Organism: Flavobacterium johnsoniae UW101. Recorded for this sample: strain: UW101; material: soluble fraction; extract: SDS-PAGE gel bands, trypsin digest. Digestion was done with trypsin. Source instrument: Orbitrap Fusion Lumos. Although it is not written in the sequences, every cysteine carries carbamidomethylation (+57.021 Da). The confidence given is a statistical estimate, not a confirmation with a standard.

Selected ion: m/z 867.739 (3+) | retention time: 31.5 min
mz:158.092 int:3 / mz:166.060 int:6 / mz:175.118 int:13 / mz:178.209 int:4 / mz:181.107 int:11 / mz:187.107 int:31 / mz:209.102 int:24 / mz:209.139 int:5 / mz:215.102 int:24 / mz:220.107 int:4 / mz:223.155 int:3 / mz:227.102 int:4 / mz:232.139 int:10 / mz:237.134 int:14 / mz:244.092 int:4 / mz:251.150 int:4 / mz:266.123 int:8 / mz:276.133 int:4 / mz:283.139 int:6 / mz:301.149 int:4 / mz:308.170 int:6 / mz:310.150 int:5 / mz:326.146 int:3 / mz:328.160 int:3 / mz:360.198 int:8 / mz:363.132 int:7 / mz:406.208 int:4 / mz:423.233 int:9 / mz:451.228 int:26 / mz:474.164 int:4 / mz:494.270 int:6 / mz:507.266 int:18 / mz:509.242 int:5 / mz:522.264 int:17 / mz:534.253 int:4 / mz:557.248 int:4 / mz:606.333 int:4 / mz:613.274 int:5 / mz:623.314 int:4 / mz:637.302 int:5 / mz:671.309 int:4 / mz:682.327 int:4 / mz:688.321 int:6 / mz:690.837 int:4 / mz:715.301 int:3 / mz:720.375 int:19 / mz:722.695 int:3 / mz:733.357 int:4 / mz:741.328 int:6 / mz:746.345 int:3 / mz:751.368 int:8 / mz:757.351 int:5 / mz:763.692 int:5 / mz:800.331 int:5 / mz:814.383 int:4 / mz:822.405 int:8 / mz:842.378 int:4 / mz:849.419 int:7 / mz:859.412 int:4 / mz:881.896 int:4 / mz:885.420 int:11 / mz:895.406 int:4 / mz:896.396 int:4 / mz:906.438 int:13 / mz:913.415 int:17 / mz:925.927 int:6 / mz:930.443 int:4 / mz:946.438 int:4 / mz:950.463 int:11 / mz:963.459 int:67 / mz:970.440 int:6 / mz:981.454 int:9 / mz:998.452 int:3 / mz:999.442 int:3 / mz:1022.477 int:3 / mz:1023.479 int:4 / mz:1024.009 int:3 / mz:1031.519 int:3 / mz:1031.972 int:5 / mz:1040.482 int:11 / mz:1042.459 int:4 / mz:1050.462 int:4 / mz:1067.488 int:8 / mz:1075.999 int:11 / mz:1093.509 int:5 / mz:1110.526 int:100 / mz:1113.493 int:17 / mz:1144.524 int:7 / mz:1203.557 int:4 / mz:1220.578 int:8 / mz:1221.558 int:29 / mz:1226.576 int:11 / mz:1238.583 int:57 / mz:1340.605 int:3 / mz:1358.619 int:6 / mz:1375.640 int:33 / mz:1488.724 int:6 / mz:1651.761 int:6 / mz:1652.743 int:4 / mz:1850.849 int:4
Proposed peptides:
#1 DVVHATQAQM(diox)LHQFGGENVFQGR (confidence 0.90)
Matched intensity: 81% | Measured neutral mass: 2600.195 Da | Order taken from the database: D1-V2
Peak identities:
175.118: y1
232.139: y2
360.198: y3
507.266: y4
606.333: y5
720.375: y6
849.419: y7
906.438: y8
963.459: y9
1110.526: y10
1238.583: y11
1375.640: y12
688.321: y12++
1488.724: y13
1651.761: y14
1850.849: y16
925.927: y16++
1040.482: y18++
1075.999: y19++
1144.524: y20++
215.102: b2
451.228: b4
522.264: b5
623.314: b6
751.368: b7
822.405: b8
950.463: b9
1113.493: b10
557.248: b10++
1226.576: b11
682.327: b12++
746.345: b13++
998.452: b18++
158.092: y1-NH3
946.438: y9-NH3
1093.509: y10-NH3
1220.578: y11-H2O
1221.558: y11-NH3
1358.619: y12-NH3
881.896: y15-NH3++
1031.972: y18-NH3++
1067.488: y19-NH3++
733.357: b7-H2O
187.107: a2
423.233: a4
494.270: a5
181.107: internal-HA-CO
209.102: internal-HA
209.139: internal-VH-CO
223.155: internal-LH-CO
237.134: internal-VH
244.092: internal-EN
251.150: internal-LH
266.123: internal-HQ
276.133: internal-QF
283.139: internal-ATQ-H2O
301.149: internal-ATQ
308.170: internal-VHA
310.150: internal-HAT
328.160: internal-QAQ
363.132: internal-AQM(diox)